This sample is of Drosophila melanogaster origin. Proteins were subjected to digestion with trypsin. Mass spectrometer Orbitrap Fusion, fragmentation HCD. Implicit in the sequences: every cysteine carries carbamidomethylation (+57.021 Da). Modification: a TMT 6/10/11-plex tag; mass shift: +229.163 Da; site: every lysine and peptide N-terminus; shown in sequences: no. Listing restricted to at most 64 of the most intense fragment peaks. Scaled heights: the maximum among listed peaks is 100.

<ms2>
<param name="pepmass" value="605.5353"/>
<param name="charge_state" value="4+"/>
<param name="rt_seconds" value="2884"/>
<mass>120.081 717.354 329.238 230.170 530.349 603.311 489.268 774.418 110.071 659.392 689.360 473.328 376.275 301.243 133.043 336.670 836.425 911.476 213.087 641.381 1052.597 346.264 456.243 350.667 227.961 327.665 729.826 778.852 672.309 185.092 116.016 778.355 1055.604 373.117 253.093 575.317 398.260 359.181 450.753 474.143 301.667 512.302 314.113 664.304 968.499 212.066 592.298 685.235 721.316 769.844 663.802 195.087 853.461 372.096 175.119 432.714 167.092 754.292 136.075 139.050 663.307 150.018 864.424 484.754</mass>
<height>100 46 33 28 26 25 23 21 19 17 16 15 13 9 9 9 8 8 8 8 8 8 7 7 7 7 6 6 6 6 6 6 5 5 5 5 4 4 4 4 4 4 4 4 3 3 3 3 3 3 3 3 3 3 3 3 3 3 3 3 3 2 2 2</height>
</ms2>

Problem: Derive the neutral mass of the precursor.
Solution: A neutral mass of 2418.112 Da follows from (m/z − 1.00728) × 4.

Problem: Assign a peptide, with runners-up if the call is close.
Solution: {"VCNNFPDCTNGHDEGPK": "99%"}

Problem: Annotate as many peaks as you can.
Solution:
imm H	110.071
imm F	120.081
imm C(cam)	133.043
int. GH-CO	167.092
int. PD-CO	185.092
int. GH	195.087
int. PD	213.087
whole tag	230.170
int. HD	253.093
a1	301.243
b1	329.238
int. PDC	373.117
y1	376.275
y6 2+	456.243
y2	473.328
y7 2+	484.754
b2	489.268
y3	530.349
a3	575.317
y9 2+	592.298
b3	603.311
y4-H2O	641.381
y4	659.392
y10-H2O 2+	663.307
y10-NH3 2+	663.802
y10-NH3 2+ iso1	664.304
y10 2+	672.309
a4	689.360
b4	717.354
y11-NH3 2+	721.316
y11 2+	729.826
y12-NH3 2+	769.844
y5	774.418
y12 2+	778.355
y12 2+ iso1	778.852
a5	836.425
b5	864.424
y6	911.476
y7	968.499

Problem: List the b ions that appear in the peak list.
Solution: b1, b2, b3, b4 and b5.